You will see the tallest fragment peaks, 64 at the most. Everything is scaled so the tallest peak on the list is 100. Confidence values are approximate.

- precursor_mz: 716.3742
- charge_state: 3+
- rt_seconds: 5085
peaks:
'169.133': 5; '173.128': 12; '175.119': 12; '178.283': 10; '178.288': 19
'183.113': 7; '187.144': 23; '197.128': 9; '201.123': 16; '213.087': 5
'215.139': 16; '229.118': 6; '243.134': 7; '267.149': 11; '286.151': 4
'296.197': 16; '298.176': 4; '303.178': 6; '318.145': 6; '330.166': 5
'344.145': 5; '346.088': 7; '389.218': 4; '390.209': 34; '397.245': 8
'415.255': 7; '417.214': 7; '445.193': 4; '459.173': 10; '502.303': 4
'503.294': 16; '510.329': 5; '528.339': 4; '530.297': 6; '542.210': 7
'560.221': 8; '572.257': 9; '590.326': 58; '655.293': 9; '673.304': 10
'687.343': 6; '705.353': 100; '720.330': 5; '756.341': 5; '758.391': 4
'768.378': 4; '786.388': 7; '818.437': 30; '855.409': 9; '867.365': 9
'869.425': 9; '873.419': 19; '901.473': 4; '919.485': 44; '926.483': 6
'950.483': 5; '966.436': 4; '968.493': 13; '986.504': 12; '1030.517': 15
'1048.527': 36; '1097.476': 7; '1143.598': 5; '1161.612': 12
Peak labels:
ion	m/z
y_1	175.12
y_2	303.18
y_3	390.21
y_4	503.29
y_5	590.33
y_6	705.35
y_7	818.44
y_8	919.49
y_9	1048.53
y_10	1161.61
b_2	201.12
b_4	415.26
b_5	528.34
b_7	758.39
b_8	873.42
b_9	986.50
y_2-NH3	286.15
y_6-H2O	687.34
y_8-H2O	901.47
y_9-H2O	1030.52
y_10-H2O	1143.60
b_2-H2O	183.11
b_3-H2O	296.20
b_4-H2O	397.25
b_5-H2O	510.33
b_8-H2O	855.41
b_9-H2O	968.49
a_2	173.13
TI-CO internal	187.14
TI-H2O internal	197.13
TI internal	215.14
LD internal	229.12
LE internal	243.13
TLD internal	330.17
LDD internal	344.15
DDD internal	346.09
TLDD internal	445.19
LDDD internal	459.17
Top candidate: VTITLDDDLLETLDSLSQR
Posterior probability: 0.99
Other possibilities: none found
Modified residues: none; Elemental formula: C91H155N23O36; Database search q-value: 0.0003; From protein: Nickel-responsive regulator (nikR, P0A6Z8); Species: Escherichia coli; Observed mass: 2146.101 Da

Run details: The sample material stems from Escherichia coli. Experimental condition: run type: fraction series; strain: K12; material: affinity pull-down eluate from cell lysate; genotype: SPA-tagged nusG; treatment: anti-FLAG pull-down, bait NusG; extract: sulfo-SDA crosslinked tryptic peptides, peptide size exclusion fraction; fraction: SEC fraction 07. Proteins were proteolysed with trypsin. Data were collected on Orbitrap Fusion Lumos.